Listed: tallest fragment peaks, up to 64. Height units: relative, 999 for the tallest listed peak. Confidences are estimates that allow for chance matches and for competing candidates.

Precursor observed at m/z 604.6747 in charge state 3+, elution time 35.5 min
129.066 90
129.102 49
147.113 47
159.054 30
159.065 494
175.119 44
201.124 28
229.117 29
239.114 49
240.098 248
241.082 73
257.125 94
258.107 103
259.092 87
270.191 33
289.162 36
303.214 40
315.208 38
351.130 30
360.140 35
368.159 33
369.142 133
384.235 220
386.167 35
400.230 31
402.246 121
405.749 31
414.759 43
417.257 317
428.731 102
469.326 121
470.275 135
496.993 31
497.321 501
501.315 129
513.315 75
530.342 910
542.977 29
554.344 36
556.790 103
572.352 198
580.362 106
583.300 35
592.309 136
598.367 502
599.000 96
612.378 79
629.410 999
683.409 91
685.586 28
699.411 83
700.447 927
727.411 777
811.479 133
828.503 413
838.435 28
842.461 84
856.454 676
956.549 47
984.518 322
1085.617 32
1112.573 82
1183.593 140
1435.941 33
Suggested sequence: RLNITEEQQAVLNRK - near certain
Error: +0.5 ppm
Explained intensity: 83%
Cleavages seen: 13 of 14
Organism: Homo sapiens
Measured neutral mass: 1811.002 Da
Fragment annotation: {"129.102": "y1-H2O+", "147.113": "y1+", "240.098": "EQ-H2O internal", "241.082": "EE-H2O internal", "257.125": "QQ internal", "258.107": "EQ internal", "259.092": "EE internal", "270.191": "b2+", "303.214": "y2+", "315.208": "y5++", "360.140": "TEE internal", "368.159": "EQQ-H2O internal", "384.235": "b3+", "386.167": "EQQ internal", "400.230": "y3-NH3+", "414.759": "y7++", "417.257": "y3+", "428.731": "b7++", "469.326": "a4+", "470.275": "y8-NH3++", "497.321": "b4+", "513.315": "y4-NH3+", "530.342": "y4+", "556.790": "b9++", "580.362": "b5-H2O+", "583.300": "b10-H2O++", "592.309": "b10++", "598.367": "b5+", "599.000": "precursor-NH3+++", "612.378": "y5-NH3+", "629.410": "y5+", "699.411": "a6+", "700.447": "y6+", "727.411": "b6+", "811.479": "y7-NH3+", "828.503": "y7+", "838.435": "b7-H2O+", "856.454": "b7+", "984.518": "b8+", "1085.617": "y9+", "1112.573": "b9+", "1183.593": "b10+"}

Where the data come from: This one is from Homo sapiens. The protease here was trypsin. These are HCD spectra.